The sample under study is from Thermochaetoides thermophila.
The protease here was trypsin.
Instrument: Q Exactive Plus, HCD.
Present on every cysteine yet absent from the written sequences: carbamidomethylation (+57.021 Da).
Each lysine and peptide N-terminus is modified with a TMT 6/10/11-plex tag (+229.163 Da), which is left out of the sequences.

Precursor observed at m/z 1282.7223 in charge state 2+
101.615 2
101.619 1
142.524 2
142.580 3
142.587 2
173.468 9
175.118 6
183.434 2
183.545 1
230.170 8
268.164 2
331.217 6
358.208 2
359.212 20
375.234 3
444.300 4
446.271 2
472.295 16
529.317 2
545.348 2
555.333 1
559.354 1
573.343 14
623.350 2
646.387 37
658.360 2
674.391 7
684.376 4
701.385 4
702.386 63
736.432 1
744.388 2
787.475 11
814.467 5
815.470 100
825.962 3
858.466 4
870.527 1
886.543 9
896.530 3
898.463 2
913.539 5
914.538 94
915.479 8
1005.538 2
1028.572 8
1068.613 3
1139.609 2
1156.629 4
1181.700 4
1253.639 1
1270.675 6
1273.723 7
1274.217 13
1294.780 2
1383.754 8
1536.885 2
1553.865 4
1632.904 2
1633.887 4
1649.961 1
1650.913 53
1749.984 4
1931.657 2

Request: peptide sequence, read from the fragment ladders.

The precursor ion at m/z 1282.7223 carries charge 2+, so its neutral mass is 2563.430 Da.

y ladder (C-terminus first), start = water + proton (19.018):
y1 175.118: +156.100 = R
y3 375.234: +200.116 = a gap that may be L/I + S, or T + V (this step gives no order)
y4 446.271: +71.037 = A
y5 559.354: +113.083 = L/I
y6 646.387: +87.033 = S
y8 858.466: +212.079 = a gap that may be D + P (this step gives no order)
y9 915.479: +57.013 = G
y10 1028.572: +113.093 = L/I
y11 1156.629: +128.057 = Q
y12 1270.675: +114.046 = N
y13 1383.754: +113.079 = L/I
y15 1553.865: +170.111 = a gap that may be A + V, or G + L/I (this step gives no order)
y16 1650.913: +97.048 = P
y17 1749.984: +99.071 = V
MH+ exceeds the last y ion by 814.45, corresponding to an unresolved gap

b series from the N-terminal end, starting value H+ (1.007):
b1 359.212: +358.205 = E with the terminal +229.16
b2 472.295: +113.083 = L/I
b3 573.343: +101.048 = T
b4 702.386: +129.043 = E
b5 815.470: +113.084 = L/I
b6 914.538: +99.068 = V
b8 1068.613: +154.075 = a gap that may be G + P (this step gives no order)
b9 1181.700: +113.087 = L/I
b10 1294.780: +113.080 = L/I
b12 1536.885: +242.105 = a gap that may be N + Q (this step gives no order)
b13 1649.961: +113.076 = L/I

From b 1068.613, y 1553.865 and the neutral mass: 57.03 = G

Together the steps give ELTELVPGLLNQLG[212.079]SLA[200.116]R, with each open stretch written as its mass. L is written for L/I.

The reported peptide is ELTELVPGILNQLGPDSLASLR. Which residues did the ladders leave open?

Gap 212.079 -> PD (212.080)
Gap 200.116 -> SL (200.116)
Its calculated mass is 2563.442 Da, and the precursor gives 2563.430.

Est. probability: 99%
Matched peaks: 175.118: y1; 230.170: whole tag; 268.164: internal-PGI; 331.217: a1; 358.208: y3-NH3; 359.212: b1; 375.234: y3; 444.300: a2; 446.271: y4; 472.295: b2; 545.348: a3; 555.333: b3-H2O; 559.354: y5; 573.343: b3; 623.350: internal-PGILNQ; 646.387: y6; 674.391: a4; 684.376: b4-H2O; 702.386: b4; 744.388: y7-NH3; 787.475: a5; 815.470: b5; 825.962: y16^2; 858.466: y8; 886.543: a6; 896.530: b6-H2O; 898.463: y9-NH3; 914.538: b6; 915.479: y9; 1028.572: y10; 1068.613: b8; 1139.609: y11-NH3; 1156.629: y11; 1181.700: b9; 1253.639: y12-NH3; 1270.675: y12; 1273.723: parent-H2O^2; 1274.217: parent-NH3^2; 1294.780: b10; 1383.754: y13; 1536.885: b12; 1553.865: y15; 1632.904: y16-H2O; 1633.887: y16-NH3; 1649.961: b13; 1650.913: y16; 1749.984: y17